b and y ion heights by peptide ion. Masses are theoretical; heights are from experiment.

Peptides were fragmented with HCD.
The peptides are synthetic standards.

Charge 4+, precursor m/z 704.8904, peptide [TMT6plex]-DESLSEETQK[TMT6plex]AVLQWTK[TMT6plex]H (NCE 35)
156.077	100	y1
257.171	9	y2 2+
307.695	9	y3 2+
345.197	11	b1
400.734	15	y4 2+
474.240	9	b2
513.335	34	y2
561.272	21	b3
614.382	32	y3
674.356	21	b4
715.069	6	y14 3+
761.388	23	b5
800.462	34	y4
803.422	34	b10 2+
838.941	51	b11 2+
887.828	15	b17 3+
888.475	53	b12 2+
890.430	17	b6
899.541	9	y11 2+
928.520	21	y5
945.017	23	b13 2+
1009.046	36	b14 2+
1019.473	9	b7
1041.604	11	y6

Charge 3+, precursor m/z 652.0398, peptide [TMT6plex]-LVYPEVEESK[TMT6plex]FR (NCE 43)
175.119	36	y1
322.187	8	y2
340.226	2	y3 2+
343.254	100	b1
383.742	17	y4 2+
442.323	98	b2
448.264	14	y5 2+
512.785	2	y6 2+
562.319	14	y7 2+
605.386	71	b3
626.840	3	y8 2+
675.367	36	y9 2+
679.445	2	y3
702.439	1	b4
756.898	12	y10 2+
766.477	8	y4
806.433	3	y11 2+
831.481	21	b5
890.500	2	b11 2+
895.520	7	y5
930.550	3	b6
1024.562	8	y6
1059.592	2	b7
1123.631	7	y7
1252.673	3	y8
1349.726	20	y9
1512.790	3	y10

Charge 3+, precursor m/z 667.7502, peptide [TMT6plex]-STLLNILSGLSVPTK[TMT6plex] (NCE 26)
287.692	12	y3 2+
337.226	2	y4 2+
376.276	4	y1
437.284	1	y6 2+
477.323	2	y2
531.334	1	b3
574.376	100	y3
644.418	2	b4
673.445	8	y4
758.461	10	b5
760.477	13	y5
871.545	15	b6
873.561	2	y6
930.582	2	y7
984.629	9	b7
1017.614	3	y8
1071.661	3	b8
1128.683	7	b9
1427.867	1	b12

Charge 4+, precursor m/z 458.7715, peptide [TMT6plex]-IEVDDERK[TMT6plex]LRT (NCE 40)
120.066	3	y1
276.167	5	y2
301.541	13	y5 3+
343.254	48	b1
344.556	100	y6 3+
373.758	18	y4 2+
382.898	20	y7 3+
389.251	9	y3
421.240	1	y8 3+
454.263	4	y9 3+
472.297	65	b2
497.277	3	y10 3+
516.330	4	y6 2+
571.365	10	b3
573.843	2	y7 2+
631.357	1	y8 2+
680.891	1	y9 2+
686.392	30	b4
745.412	4	y10 2+
801.419	35	b5
930.462	1	b6

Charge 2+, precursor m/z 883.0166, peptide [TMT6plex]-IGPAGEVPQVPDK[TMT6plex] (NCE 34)
343.254	44	b1
376.276	89	y1
400.276	23	b2
456.771	2	y6 2+
491.303	2	y2
497.328	1	b3
568.366	10	b4
588.355	100	y3
625.387	5	b5
683.382	1	y11 2+
687.424	11	y4
711.893	3	y12 2+
754.430	41	b6
815.482	2	y5
853.498	52	b7
912.535	54	y6
1011.604	7	y7
1078.609	12	b9
1140.646	1	y8
1177.678	19	b10
1197.668	4	y9
1365.758	3	y11
1389.758	8	b12
1422.779	6	y12

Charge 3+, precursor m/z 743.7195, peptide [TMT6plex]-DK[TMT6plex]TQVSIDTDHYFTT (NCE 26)
221.113	4	y2
345.197	3	b1
368.182	3	y3
466.284	7	b4 2+
515.818	7	b5 2+
531.245	3	y4
559.335	4	b6 2+
615.877	5	b7 2+
668.304	4	y5
673.390	27	b8 2+
723.914	5	b9 2+
781.427	100	b10 2+
849.957	40	b11 2+
884.378	1	y7
931.488	8	b12 2+
1005.023	3	b13 2+

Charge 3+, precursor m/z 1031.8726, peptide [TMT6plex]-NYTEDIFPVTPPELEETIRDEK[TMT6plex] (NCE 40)
344.213	20	b1
376.276	18	y1
505.318	13	y2
507.276	12	b2
560.314	4	y7 2+
608.324	9	b3
620.345	6	y3
681.377	2	y9 2+
737.367	9	b4
776.446	3	y4
794.425	5	y11 2+
842.951	19	y12 2+
852.394	100	b5
889.530	2	y5
893.475	3	y13 2+
965.478	34	b6
990.578	3	y6
991.536	5	y15 2+
1112.546	21	b7
1119.621	4	y7
1248.663	3	y8
1361.747	3	y9
1490.790	2	y10
1587.843	8	y11
1684.896	13	y12
1785.943	2	y13
1982.064	3	y15

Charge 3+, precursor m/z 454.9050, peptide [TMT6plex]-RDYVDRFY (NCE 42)
182.081	16	y1
193.639	34	b1 2+
251.153	77	b2 2+
329.150	12	y2
332.684	18	b3 2+
382.219	9	b4 2+
386.271	7	b1
439.732	100	b5 2+
485.251	47	y3
501.298	6	b2
600.278	41	y4
664.362	6	b3
699.346	39	y5
763.430	4	b4
862.409	17	y6
878.457	20	b5
977.436	6	y7

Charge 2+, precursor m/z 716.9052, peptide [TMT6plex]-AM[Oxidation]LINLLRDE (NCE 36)
263.087	25	y2
301.207	100	b1
419.188	25	y3
448.243	33	b2
532.273	25	y4
561.327	33	b3
585.865	42	b8 2+
643.379	83	b9 2+
645.357	25	y5
674.411	33	b4
759.400	42	y6
788.454	50	b5
872.484	33	y7
901.538	42	b6
985.568	33	y8
1014.622	8	b7

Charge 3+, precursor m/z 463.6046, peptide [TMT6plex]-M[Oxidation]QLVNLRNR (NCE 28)
175.119	88	y1
223.135	5	y3 2+
279.677	22	y4 2+
289.162	29	y2
336.699	22	y5 2+
377.206	14	b1
386.233	15	y6 2+
445.263	15	y3
505.264	100	b2
506.804	40	y8 2+
550.826	11	b7 2+
558.347	6	y4
607.847	22	b8 2+
618.348	78	b3
672.390	15	y5
717.417	9	b4

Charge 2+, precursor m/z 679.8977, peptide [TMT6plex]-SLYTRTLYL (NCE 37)
295.165	100	y2
317.202	75	b1
425.753	75	b5 2+
430.286	62	b2
476.277	38	b6 2+
532.819	50	b7 2+
593.350	88	b3
614.350	62	b8 2+
665.398	12	y5
694.397	38	b4
766.446	12	y6
929.509	25	y7
1042.593	25	y8

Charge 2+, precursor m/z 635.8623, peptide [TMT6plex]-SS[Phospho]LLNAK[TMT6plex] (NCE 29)
317.202	27	b1
376.276	100	y1
447.313	30	y2
484.201	25	b2
561.356	59	y3
674.440	39	y4
710.369	23	b4
787.524	49	y5
824.412	10	b5